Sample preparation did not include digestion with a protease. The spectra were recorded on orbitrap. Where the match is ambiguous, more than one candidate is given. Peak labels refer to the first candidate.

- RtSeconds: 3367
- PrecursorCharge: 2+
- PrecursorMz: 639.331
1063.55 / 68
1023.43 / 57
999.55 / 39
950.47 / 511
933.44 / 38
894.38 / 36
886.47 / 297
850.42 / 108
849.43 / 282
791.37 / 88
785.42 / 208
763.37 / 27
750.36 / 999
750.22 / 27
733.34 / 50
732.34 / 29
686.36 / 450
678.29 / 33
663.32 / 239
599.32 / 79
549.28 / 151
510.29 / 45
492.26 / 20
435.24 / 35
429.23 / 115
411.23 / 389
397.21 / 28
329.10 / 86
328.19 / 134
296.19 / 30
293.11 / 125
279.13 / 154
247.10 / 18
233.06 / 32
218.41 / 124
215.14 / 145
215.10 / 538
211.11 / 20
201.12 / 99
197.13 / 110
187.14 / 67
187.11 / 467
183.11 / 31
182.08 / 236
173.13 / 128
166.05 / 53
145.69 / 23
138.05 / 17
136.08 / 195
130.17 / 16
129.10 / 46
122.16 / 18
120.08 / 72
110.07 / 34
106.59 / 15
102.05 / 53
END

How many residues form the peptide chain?
Residues: 12.

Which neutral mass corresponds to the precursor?
It comes to 1276.647 Da, via (m/z − 1.00728) × 2.

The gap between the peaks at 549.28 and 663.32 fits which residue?
The residue matching the gap of 114.04 is asparagine (N), residue mass 114.04.

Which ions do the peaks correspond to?
y1 +M[Oxidation] (166.05), y2 +I (279.13), y3 +R (435.24), y4 +G (492.26), y5 +G (549.28), y6 +N (663.32), y7 +S (750.36), y8 +V (849.43), y9 +T (950.47), y10 +I (1063.55), b2 +DV (215.10), b3 +I (328.19), b4 +T (429.23), y1-64 (102.05), y2-64 (215.14), y6-64 (599.32), y7-64 (686.36), y7-18 (732.34), y7-17 (733.34), y9-64 (886.47), y9-17 (933.44), b4-18 (411.23), b5-18 (510.29), a2 (187.11), internal TV-28 (173.13), internal TV-18 (183.11), internal TV (201.12)

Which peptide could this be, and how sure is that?
1) DVITVSNGGRIM[Oxidation] (99%)

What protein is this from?
ER membrane protein complex subunit 1 (EMC1, Q8N766), residues 96 to 107.